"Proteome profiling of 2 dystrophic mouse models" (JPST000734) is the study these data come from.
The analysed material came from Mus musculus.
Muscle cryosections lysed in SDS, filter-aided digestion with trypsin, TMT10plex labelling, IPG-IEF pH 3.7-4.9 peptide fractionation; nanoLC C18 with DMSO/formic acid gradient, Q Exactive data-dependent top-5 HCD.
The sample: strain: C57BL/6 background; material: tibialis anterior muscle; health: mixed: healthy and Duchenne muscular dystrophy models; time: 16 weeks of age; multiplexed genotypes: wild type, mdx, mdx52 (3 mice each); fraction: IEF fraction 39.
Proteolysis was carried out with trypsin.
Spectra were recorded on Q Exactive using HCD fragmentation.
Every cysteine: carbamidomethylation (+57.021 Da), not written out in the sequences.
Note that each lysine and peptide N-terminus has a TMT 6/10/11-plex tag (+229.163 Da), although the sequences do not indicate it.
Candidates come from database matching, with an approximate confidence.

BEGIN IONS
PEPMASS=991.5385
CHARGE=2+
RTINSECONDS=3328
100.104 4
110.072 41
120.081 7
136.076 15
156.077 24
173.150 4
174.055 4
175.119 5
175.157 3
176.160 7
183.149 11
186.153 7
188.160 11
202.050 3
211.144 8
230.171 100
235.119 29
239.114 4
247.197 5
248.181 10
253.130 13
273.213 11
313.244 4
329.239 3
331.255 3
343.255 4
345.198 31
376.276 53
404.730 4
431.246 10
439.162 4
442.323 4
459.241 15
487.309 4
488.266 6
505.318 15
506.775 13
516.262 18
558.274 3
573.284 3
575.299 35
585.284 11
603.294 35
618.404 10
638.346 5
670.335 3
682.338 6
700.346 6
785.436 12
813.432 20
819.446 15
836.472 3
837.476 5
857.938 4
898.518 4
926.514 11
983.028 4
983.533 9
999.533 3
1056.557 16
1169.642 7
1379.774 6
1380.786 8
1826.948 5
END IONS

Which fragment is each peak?
imm Y: 136.076
internal PI-28: 183.149
internal PI: 211.144
tag ion: 230.171
b1: 345.198
y1: 376.276
a2: 431.246
internal GYW(diox): 439.162
b2: 459.241
y2-18: 487.309
a3: 488.266
y2: 505.318
b3: 516.262
a4: 575.299
b4-18: 585.284
b4: 603.294
y3: 618.404
b5-18: 682.338
b5: 700.346
a6: 785.436
b6: 813.432
y12^2: 819.446
y4: 836.472
a7: 898.518
b7: 926.514
prec-17^2: 983.028
b8: 983.533
y5: 999.533
y6: 1056.557
y7: 1169.642
y9: 1379.774
y9+i: 1380.786

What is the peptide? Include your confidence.
- DNGSPILGYW(diox)LEK - highly likely

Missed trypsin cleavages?
The peptide contains none.

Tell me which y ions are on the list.
y1, y2, y3, y4, y5, y6, y7, y9 and y12.

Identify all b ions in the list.
b1, b2, b3, b4, b5, b6, b7 and b8.